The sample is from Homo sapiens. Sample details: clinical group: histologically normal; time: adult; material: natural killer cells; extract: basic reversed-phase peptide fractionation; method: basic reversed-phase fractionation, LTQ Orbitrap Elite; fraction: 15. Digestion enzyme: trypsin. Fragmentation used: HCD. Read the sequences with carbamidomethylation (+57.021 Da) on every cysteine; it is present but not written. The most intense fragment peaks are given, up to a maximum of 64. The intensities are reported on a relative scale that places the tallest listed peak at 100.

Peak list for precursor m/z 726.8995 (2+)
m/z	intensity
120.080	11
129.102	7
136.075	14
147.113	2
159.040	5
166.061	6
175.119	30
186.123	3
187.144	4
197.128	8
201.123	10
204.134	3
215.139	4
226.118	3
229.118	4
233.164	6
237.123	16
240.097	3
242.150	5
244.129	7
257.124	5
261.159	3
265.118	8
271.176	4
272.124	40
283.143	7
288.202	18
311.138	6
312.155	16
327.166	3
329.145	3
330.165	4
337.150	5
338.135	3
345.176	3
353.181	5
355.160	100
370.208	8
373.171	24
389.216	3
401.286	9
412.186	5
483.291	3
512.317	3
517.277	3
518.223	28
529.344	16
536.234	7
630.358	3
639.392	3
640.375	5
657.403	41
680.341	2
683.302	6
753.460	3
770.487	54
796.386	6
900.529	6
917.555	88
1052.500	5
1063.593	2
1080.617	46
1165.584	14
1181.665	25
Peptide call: (+43.01)-DITYFIQQLLR
Chance of being right: 0.99
Modified residues: carbamylation on the N-terminus; Molecular formula: C67H105N17O19; Monoisotopic mass: 1451.7773 Da; Precursor mass error: +4.9 ppm; Matched intensity: 89%; Precursor neutral mass: 1451.784 Da; Residues the ladder does not order: none
Fragment annotation: imm(F) = 120.08, imm(Y) = 136.08, b1 = 159.04, y1 = 175.12, IT-CO internal = 187.14, IT-H2O internal = 197.13, IT internal = 215.14, FI-CO internal = 233.16, TY-CO internal = 237.12, IQ internal = 242.15, a2 = 244.13, QQ internal = 257.12, FI internal = 261.16, TY internal = 265.12, y2-NH3 = 271.18, b2 = 272.12, YF-CO internal = 283.14, y2 = 288.20, YF internal = 311.14, a3 = 345.18, b3-H2O = 355.16, IQQ internal = 370.21, b3 = 373.17, FIQ internal = 389.22, y3 = 401.29, TYF internal = 412.19, IQQL internal = 483.29, y4-NH3 = 512.32, FIQQ internal = 517.28, b4-H2O = 518.22, y4 = 529.34, b4 = 536.23, y5-NH3 = 640.38, y5 = 657.40, b5 = 683.30, y6-NH3 = 753.46, y6 = 770.49, b6 = 796.39, y7-NH3 = 900.53, y7 = 917.56, b8 = 1052.50, y8-NH3 = 1063.59, y8 = 1080.62, b9 = 1165.58, y9 = 1181.67